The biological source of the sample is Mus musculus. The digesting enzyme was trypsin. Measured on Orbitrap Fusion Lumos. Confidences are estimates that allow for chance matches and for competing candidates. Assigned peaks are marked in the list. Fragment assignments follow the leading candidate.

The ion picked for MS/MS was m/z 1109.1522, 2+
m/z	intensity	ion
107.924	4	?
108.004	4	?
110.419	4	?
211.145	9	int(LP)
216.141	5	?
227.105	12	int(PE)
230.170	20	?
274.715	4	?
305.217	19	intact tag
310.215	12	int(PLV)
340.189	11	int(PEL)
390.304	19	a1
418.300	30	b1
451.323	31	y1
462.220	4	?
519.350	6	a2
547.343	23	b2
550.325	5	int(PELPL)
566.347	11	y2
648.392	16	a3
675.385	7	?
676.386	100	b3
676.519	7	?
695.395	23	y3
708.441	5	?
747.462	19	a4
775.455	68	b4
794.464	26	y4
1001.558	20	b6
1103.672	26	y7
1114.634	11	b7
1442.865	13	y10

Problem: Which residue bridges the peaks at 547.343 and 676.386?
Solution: Measured gap 129.043 versus residue mass 129.043: a match to glutamate (E).

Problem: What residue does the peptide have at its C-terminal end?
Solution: Lysine [K].

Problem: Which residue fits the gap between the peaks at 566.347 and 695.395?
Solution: Spacing 129.048 -> glutamate (E), residue mass 129.043.

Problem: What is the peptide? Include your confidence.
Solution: (tmtpro)-IEEVPELPLVVEDK(tmtpro) - confident

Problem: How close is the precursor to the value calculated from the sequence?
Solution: The deviation from the calculated m/z of 1109.1473 is +4.4 ppm.

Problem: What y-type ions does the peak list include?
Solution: y1, y2, y3, y4, y7 and y10.

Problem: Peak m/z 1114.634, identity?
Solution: That's b7 at m/z 1114.634, in other words the first 7 residues (IEEVPEL), charge 1+.

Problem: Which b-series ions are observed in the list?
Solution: b1, b2, b3, b4, b6 and b7.